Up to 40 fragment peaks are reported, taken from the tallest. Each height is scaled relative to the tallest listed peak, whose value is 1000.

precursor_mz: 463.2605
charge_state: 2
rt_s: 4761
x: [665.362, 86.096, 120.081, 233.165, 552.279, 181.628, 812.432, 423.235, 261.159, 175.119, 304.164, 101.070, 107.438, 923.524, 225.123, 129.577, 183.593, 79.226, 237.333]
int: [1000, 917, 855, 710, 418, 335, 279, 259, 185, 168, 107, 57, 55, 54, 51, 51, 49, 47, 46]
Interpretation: LFLETFR, probability 0.98
Calculated monoisotopic mass: 924.5069 Da | Error: -0.5 ppm | Explained intensity: 85% | Backbone bonds with an ion: 5 of 6 | Order taken from the database: T5-F6
Peak annotations: [(175.12, "y1+"), (423.24, "y3+"), (552.28, "y4+"), (665.36, "y5+"), (812.43, "y6+"), (261.16, "b2+"), (233.17, "a2+"), (86.10, "L/I immonium"), (120.08, "F immonium")]

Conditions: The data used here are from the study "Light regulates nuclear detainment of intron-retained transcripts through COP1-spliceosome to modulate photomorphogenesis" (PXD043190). Sample species: Arabidopsis thaliana. The sample: genotype: DCS2 overexpression (YFP tag); treatment: immunoprecipitation bait DCS2 (YFP tag). Protein digestion was performed with trypsin. The spectra come from Orbitrap Fusion, and fragmentation was by HCD.